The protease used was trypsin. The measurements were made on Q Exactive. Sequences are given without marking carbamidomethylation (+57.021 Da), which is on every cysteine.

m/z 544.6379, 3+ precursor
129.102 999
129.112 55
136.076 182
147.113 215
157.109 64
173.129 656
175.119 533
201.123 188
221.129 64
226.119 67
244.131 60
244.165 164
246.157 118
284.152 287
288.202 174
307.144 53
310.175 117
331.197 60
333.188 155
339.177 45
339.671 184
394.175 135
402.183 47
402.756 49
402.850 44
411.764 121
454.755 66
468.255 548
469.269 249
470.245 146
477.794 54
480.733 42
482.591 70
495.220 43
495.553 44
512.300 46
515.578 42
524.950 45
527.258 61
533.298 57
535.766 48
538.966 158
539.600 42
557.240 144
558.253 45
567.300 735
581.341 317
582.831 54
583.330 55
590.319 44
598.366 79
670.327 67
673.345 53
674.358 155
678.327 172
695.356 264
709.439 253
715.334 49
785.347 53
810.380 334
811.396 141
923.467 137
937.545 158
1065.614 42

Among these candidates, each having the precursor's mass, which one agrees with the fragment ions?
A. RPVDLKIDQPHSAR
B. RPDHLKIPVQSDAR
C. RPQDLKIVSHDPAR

A, namely RPVDLKIDQPHSAR. Counting the matched b and y ions gives 18 for A, 3 for B and 2 for C.

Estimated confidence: secure, 99%
Interpreted peaks: y5 = 567.300, b4 = 468.255, y1 = 175.119, y7 = 810.380, b5 = 581.341, y5^2+ = 284.152, y6 = 695.356, b6 = 709.439, b8^2+ = 469.269, y6-NH3^2+ = 339.671, y6-NH3 = 678.327, b8 = 937.545, p-NH3^3+ = 538.966, y3 = 333.188, y4 = 470.245, y8 = 923.467, b7^2+ = 411.764, y2 = 246.157, b4-NH3^2+ = 226.119, y1-H2O = 157.109, b9^2+ = 533.298, a1 = 129.112, y10^2+ M+1 = 583.330, y10^2+ = 582.831, b7-H2O^2+ = 402.756, y6-H2O^2+ = 339.177, b9 = 1065.614
Likely interfering peptide: SLDKASDKDLYSCK (3+, m/z 543.93): y1 = 147.113, b2 = 201.123, y2 = 307.144, y3 = 394.175, y4 = 557.240, y5 = 670.327, y6 = 785.347